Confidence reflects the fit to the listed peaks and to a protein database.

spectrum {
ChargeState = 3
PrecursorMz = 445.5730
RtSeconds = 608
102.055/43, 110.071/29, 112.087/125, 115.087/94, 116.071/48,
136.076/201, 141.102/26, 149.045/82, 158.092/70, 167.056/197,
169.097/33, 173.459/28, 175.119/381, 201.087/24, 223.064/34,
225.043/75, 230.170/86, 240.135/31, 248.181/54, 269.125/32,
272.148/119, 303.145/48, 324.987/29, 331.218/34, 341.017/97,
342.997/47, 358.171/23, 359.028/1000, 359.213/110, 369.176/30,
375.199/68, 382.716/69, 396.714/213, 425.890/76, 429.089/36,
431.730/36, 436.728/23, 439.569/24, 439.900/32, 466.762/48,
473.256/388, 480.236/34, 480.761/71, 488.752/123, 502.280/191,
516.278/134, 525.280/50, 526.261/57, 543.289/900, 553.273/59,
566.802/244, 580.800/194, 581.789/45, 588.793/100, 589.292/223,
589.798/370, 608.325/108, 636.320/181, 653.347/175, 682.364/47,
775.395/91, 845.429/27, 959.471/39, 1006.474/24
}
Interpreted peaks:
175.119,y1
375.199,y3
543.289,y5
272.148,y5++
431.730,y7++
488.752,y8++
359.213,b1
473.256,b2
636.320,b3
396.714,b4++
480.761,b6++
516.278,b7++
580.800,b8++
158.092,y1-NH3
358.171,y3-NH3
525.280,y5-H2O
526.261,y5-NH3
682.364,y6-NH3
845.429,y7-NH3
959.471,y8-NH3
480.236,y8-NH3++
775.395,b4-NH3
436.728,b5-NH3++
331.218,a1
608.325,a3
439.569,prec-H2O+++
439.900,prec-NH3+++
141.102,int(PA-CO)
169.097,int(PA)
201.087,int(AE)
240.135,int(PAA)
369.176,int(PAAE)
102.055,immonium E
112.087,immonium R-NH3
136.076,immonium Y
230.170,tag ion
Assignment: [+229.1629]-ENYRPAAER, probability 99%
Modified residues: a TMT 6/10/11-plex tag on the N-terminus
Theoretical neutral mass: 1333.6942 Da
Share of listed intensity explained: 54%
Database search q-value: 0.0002
From protein: Dynein axonemal heavy chain 17 (DNAH17, Q9UFH2)
Residues: 3649-3657
Taxon: Homo sapiens
Observed mass: 1333.697 Da
Stretches of unproven order: P5-A6

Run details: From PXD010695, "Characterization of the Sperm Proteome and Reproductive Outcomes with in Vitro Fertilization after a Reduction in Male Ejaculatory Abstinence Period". The analysed material came from Homo sapiens. Sample details: material: sperm from semen; clinical group: normal. enzyme=trypsin. Instrument = Orbitrap Fusion; fragmentation = HCD.